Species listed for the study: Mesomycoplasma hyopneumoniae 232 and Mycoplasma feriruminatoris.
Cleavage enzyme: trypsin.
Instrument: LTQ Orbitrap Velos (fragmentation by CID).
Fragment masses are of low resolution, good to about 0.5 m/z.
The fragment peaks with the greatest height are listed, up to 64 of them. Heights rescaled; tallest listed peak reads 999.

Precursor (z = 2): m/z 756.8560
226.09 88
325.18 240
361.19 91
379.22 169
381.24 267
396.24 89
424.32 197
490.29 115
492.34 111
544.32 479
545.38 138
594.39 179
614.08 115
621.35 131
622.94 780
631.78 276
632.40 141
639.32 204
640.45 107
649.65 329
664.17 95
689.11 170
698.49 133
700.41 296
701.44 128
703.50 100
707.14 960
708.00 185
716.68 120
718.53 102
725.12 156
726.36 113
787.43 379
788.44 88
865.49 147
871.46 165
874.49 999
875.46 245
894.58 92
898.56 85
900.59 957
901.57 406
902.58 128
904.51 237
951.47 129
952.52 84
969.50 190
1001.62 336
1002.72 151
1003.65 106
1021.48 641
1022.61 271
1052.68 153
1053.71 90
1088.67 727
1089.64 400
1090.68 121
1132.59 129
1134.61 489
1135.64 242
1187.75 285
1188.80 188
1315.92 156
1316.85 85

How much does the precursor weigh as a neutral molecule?
1511.697 Da. Working: subtract the proton mass 1.00728 from the m/z, then multiply by 2.

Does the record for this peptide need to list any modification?
Yes - oxidation on M5.

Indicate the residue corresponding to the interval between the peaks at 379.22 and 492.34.
Spacing 113.12 -> leucine or isoleucine (L/I), residue mass 113.08.

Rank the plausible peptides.
SYQLM(ox)SSGVYSFK (prob. 0.99)

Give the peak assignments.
{"b3-H2O": 361.19, "b3": 379.22, "y3": 381.24, "b4": 492.34, "y4": 544.32, "y4 13C": 545.38, "b5-H2O": 621.35, "y11-H2O^2+": 622.94, "b5": 639.32, "b5 13C": 640.45, "y6": 700.41, "y6 13C": 701.44, "y7": 787.43, "y7 13C": 788.44, "y8": 874.49, "y8 13C": 875.46, "b9-H2O": 951.47, "b9-H2O 13C": 952.52, "b9": 969.50, "y9": 1021.48, "y9 13C": 1022.61, "b10": 1132.59, "y10": 1134.61, "y10 13C": 1135.64}

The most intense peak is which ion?
m/z: 874.49 | Ion: y8 | Description: the last 8 residues (SSGVYSFK), charge 1+